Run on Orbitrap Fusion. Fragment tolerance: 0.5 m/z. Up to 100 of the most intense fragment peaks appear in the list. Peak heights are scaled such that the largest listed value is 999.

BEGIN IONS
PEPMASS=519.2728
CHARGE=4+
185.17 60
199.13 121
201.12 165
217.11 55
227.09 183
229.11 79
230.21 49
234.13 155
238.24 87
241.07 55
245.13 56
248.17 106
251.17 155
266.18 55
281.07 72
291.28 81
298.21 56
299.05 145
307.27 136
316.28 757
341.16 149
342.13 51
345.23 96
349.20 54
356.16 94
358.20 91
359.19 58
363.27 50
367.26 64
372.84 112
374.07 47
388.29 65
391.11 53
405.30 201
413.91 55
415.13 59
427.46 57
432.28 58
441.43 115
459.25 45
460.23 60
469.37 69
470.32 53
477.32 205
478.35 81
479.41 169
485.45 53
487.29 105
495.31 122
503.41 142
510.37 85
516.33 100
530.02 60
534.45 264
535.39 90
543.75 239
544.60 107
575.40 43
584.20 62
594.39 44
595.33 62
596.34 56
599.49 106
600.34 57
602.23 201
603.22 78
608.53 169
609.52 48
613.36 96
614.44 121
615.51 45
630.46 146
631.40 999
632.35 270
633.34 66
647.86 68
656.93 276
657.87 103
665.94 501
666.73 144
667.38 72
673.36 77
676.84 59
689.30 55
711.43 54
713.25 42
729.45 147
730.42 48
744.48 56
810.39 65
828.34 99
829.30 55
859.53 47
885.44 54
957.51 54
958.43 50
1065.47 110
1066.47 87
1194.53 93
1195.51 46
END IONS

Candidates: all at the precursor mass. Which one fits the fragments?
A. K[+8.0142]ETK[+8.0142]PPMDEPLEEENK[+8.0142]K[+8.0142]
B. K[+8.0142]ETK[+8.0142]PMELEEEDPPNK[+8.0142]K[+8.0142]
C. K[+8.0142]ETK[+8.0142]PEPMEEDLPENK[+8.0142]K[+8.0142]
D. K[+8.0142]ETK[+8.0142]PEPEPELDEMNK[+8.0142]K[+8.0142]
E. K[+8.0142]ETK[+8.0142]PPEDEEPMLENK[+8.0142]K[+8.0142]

Option C: K[+8.0142]ETK[+8.0142]PEPMEEDLPENK[+8.0142]K[+8.0142]. b and y ions matched: 16 for A, 13 for B, 24 for C, 20 for D and 16 for E.

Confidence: secure
Fragment ions: a2 at 238.24 | b2-H2O at 248.17 | b2 at 266.18 | y2 at 291.28 | y5++ at 316.28 | b3-H2O at 349.20 | b3 at 367.26 | y6++ at 372.84 | y3-NH3 at 388.29 | y3 at 405.30 | b8++ at 479.41 | b4 at 503.41 | y4-H2O at 516.33 | y4 at 534.45 | y4 iso1 at 535.39 | b9++ at 543.75 | b10-H2O++ at 599.49 | b10++ at 608.53 | y5-H2O at 613.36 | y5 at 631.40 | y5 iso1 at 632.35 | b11-H2O++ at 656.93 | b11++ at 665.94 | y11++ at 673.36 | b6-H2O at 711.43 | b6 at 729.45 | b6 iso1 at 730.42 | y6 at 744.48 | y7 at 859.53 | b8 at 957.51